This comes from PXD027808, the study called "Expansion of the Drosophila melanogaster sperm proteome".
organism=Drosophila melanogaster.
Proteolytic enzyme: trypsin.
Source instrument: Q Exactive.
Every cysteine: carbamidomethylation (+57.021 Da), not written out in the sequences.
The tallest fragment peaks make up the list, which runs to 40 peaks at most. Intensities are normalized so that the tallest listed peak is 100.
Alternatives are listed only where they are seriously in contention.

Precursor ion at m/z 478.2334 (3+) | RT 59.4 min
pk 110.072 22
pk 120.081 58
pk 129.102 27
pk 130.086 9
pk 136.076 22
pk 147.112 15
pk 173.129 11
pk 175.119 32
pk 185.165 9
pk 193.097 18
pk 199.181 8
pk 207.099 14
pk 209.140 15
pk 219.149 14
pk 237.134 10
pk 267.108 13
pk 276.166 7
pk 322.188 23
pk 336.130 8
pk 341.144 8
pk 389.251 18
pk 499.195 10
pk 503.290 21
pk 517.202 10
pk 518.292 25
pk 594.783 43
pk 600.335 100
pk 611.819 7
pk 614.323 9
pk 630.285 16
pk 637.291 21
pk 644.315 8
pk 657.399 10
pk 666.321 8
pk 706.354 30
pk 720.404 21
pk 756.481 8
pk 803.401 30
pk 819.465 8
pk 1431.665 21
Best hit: EHSYLPGMELTR [99%]
Calculated monoisotopic mass: 1431.6816 Da
Cleavages seen: 8 of 11
Taxon: Drosophila melanogaster
Measured neutral mass: 1431.678 Da
Assigned peaks:
110.072: H immonium
136.076: Y immonium
175.119: y1
267.108: b2
276.166: y2
336.130: b3-H2O
389.251: y3
499.195: b4-H2O
517.202: b4
518.292: y4
630.285: b5
706.354: y6
803.401: y7